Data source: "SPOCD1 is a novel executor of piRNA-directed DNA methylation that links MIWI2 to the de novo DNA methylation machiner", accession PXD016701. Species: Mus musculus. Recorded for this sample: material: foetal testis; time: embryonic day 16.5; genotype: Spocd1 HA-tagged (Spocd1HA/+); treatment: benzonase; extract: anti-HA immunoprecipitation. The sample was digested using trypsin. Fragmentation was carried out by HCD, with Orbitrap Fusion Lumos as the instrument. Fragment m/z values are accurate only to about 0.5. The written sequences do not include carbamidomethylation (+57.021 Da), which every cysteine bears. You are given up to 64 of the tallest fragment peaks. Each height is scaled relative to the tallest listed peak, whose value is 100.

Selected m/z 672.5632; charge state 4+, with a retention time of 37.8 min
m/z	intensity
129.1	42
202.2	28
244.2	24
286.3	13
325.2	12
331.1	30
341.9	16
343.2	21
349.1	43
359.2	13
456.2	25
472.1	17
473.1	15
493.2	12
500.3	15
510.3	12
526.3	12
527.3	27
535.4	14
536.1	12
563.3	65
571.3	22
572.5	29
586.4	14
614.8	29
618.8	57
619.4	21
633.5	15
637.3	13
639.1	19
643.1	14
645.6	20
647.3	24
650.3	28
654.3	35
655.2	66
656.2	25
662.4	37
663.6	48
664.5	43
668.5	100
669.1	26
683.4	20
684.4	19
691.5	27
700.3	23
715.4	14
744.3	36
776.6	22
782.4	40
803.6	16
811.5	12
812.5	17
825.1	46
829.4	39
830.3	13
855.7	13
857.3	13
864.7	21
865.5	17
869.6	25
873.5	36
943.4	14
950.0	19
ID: TNKNSASSCDQEHQSALEEAKQPK (0.99)
Modified residues: only the fixed ones; Share of listed intensity explained: 32%; Backbone bonds with an ion: 13 of 23; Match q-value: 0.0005; Source protein: SPARC-related modular calcium-binding protein 2 (Smoc2, Q8CD91); Position in protein: 208-231; Species: Mus musculus; Residues the ladder does not order: T1-N2, S5-A6, D10-E12, H13-A16, K21-Q22, P23-K24
Peak assignments: 244.2 is y2; 500.3 is y4; 571.3 is y5; 286.3 is y5²⁺; 700.3 is y6; 829.4 is y7; 456.2 is y12³⁺; 869.6 is y15²⁺; 633.5 is y16³⁺; 691.5 is y18³⁺; 744.3 is y20³⁺; 782.4 is y21³⁺; 825.1 is y22³⁺; 873.5 is b16²⁺; 663.6 is b18³⁺; 129.1 is y1-H2O; 527.3 is b5-H2O; 683.4 is y12²⁺ or y6-NH3; 830.3 is y7 isotope